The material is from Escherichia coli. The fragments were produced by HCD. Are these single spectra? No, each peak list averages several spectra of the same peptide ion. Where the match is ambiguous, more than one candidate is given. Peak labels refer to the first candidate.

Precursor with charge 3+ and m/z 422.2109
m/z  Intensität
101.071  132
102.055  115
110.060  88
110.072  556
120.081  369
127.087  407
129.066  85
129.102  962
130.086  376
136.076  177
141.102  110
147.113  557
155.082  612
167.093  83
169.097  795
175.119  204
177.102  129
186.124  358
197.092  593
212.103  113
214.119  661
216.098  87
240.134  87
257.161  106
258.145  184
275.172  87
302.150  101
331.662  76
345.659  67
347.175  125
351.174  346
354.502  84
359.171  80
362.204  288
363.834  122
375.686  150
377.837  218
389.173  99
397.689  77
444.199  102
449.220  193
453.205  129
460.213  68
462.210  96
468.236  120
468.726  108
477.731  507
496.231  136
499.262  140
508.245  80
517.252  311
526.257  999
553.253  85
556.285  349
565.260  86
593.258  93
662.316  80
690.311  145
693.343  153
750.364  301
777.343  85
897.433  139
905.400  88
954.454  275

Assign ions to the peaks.
| m/z | ion |
|---|---|
| 147.113 | y1 +K |
| 275.172 | y2 +Q |
| 362.204 | y3 +S |
| 499.262 | y4 +H |
| 556.285 | y5 +G |
| 693.343 | y6 +H |
| 347.175 | y6++ |
| 750.364 | y7 +G |
| 375.686 | y7++ |
| 897.433 | y8 +F |
| 449.220 | y8++ |
| 954.454 | y9 +G |
| 477.731 | y9++ |
| 526.257 | y10++ +P |
| 351.174 | y10+++ |
| 214.119 | b2 +VN |
| 129.102 | y1-H2O |
| 130.086 | y1-NH3 |
| 257.161 | y2-H2O |
| 258.145 | y2-NH3 |
| 468.726 | y9-H2O++ |
| 517.252 | y10-H2O++ |
| 197.092 | b2-NH3 |
| 186.124 | a2 |
| 127.087 | int(PG-CO) |
| 155.082 | int(PG) |
| 212.103 | int(NP) |
| 216.098 | int(SQ) |
| 302.150 | int(PGF) |
| 359.171 | int(PGFG) |
| 389.173 | int(GHGH) |
| 496.231 | int(PGFGH) |
| 553.253 | int(PGFGHG) |
| 101.071 | immonium Q |
| 110.072 | immonium H |
| 120.081 | immonium F |

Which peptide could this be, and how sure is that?
1. VNPGFGHGHSQK (0.99)